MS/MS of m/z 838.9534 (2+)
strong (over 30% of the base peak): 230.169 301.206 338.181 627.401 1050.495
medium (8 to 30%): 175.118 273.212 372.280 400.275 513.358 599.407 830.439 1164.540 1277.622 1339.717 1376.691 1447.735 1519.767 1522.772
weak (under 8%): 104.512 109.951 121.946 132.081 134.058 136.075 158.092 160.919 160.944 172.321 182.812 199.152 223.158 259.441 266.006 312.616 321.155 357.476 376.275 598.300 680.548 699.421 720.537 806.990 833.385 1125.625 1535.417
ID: [+229.1629]-AVLNPLC[+57.0215]QVDYR (0.99)
Modifications: a TMT 6/10/11-plex tag on the N-terminus and carbamidomethylation on C7
Theoretical neutral mass: 1675.8919 Da
Error: +0.2 ppm
Explained intensity: 74%
Backbone bonds with an ion: 7 of 11
From protein: Protein transport protein SEC23 (SEC23A, A0ABI7X7P2)
Organism: Felis catus
Precursor neutral mass: 1675.892 Da
Residues the ladder does not order: P5-Q8, V9-D10
Peak identities: 136.08: immonium Y; 158.09: y1-NH3; 175.12: y1; 230.17: cleaved tag; 273.21: a1; 301.21: b1; 321.16: y2-NH3; 338.18: y2; 372.28: a2; 400.28: b2; 513.36: b3; 598.30: PLC[+57.0215]QV internal; 599.41: a4; 627.40: b4; 830.44: precursor-NH3^2; 1050.50: y8; 1125.63: b8; 1164.54: y9; 1277.62: y10; 1339.72: b10; 1376.69: y11

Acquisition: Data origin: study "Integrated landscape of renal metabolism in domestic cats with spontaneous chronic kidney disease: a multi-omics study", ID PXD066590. The sample derives from Felis catus. Experimental condition: material: kidney medulla. Proteins were subjected to digestion with trypsin. For these measurements the instrument was Orbitrap Fusion Lumos.